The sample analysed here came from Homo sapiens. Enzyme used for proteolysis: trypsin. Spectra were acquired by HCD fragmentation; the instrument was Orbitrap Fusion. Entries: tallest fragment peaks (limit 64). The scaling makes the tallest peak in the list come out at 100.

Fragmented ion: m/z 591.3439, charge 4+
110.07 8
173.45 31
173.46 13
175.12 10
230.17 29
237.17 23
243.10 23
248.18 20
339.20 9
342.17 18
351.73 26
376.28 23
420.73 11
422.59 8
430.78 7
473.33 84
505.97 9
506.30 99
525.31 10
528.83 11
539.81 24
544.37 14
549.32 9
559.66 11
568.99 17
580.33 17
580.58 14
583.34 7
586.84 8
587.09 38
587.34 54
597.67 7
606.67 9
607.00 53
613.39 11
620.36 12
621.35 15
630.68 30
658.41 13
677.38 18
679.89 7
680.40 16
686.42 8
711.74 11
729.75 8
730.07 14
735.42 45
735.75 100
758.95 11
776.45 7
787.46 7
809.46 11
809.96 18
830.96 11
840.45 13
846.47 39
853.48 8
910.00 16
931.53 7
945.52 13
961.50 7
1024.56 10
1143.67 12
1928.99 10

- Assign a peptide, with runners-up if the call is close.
  (tmt)-K(tmt)DENK(tmt)VDGMNAPK(tmt)
Probability correct: 99%

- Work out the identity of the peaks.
  230.17 is tag ion, 237.17 is y2(2+), 351.73 is b2(2+), 376.28 is y1, 473.33 is y2, 506.30 is b7(3+), 525.31 is b8(3+), 544.37 is y3, 568.99 is b9(3+), 586.84 is precursor-H2O(4+), 587.09 is precursor-NH3(4+), 587.34 is precursor-NH3(4+)+i, 607.00 is b10(3+), 630.68 is b11(3+), 658.41 is y4, 758.95 is b7(2+), 787.46 is b8(2+), 830.96 is y11(2+), 846.47 is y6, 910.00 is b10(2+), 961.50 is y7

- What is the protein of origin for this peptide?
  Eukaryotic translation initiation factor 4B (EIF4B, P23588), residues 525 to 537.

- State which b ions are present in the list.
  b2, b7, b8, b9, b10 and b11.